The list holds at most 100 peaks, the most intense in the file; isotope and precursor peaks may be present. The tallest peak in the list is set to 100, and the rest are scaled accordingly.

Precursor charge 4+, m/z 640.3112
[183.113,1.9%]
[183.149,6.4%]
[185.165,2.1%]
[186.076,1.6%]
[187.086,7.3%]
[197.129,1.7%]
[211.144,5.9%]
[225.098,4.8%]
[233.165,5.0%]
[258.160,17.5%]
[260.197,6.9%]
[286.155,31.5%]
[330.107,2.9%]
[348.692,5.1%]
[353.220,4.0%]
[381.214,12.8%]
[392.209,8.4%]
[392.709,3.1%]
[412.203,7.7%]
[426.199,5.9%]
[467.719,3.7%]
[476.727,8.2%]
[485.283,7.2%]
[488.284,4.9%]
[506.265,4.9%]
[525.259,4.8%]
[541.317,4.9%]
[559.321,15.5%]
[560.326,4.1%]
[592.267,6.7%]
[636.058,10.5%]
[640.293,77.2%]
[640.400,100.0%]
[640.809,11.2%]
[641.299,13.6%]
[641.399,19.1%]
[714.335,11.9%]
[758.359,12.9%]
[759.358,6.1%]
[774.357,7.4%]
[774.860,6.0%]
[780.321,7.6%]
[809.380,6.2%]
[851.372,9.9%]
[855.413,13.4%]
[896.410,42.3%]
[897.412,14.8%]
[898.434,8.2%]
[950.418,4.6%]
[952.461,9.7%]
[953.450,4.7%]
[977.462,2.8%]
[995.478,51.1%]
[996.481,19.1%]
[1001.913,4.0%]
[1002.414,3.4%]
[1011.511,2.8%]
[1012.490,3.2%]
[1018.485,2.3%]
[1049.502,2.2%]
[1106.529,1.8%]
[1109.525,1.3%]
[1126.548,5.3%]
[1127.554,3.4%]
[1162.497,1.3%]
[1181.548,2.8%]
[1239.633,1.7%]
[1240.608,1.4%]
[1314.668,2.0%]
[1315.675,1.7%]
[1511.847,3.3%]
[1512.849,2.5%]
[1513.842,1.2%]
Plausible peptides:
* NRTGPMGHTYGFIDLDSHAEALR - 0.99
Modifications: none | Formula: C110H168N34O35S | Bond coverage: 11 of 22 | Source protein: RNA binding motif protein 6 (Rbm6, S4R1W5) | Residues: 689-711 | Observed mass: 2557.216 Da | Order taken from the database: N1-G7, Y10-F12, E20-R23
Peak assignments:
488.284  y4
559.321  y5
348.692  y6(2+)
392.209  y7(2+)
898.434  y8
1011.511  y9
506.265  y9(2+)
1126.548  y10
1239.633  y11
714.335  b7
426.199  b8(2+)
476.727  b9(2+)
774.357  b14(2+)
1109.525  y10-17
467.719  b9-18(2+)
636.058  prec-17(4+)
392.709  y7(2+)+i
560.326  y5+i
774.860  b14(2+)+i
1127.554  y10+i

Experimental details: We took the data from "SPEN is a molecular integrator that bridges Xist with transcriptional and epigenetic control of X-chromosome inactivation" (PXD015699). Sample: Mus musculus. Experimental condition: material: nuclear extract; extract: GFP-trap immunoprecipitate. Proteolysis: trypsin. These are HCD spectra acquired on Q Exactive HF-X.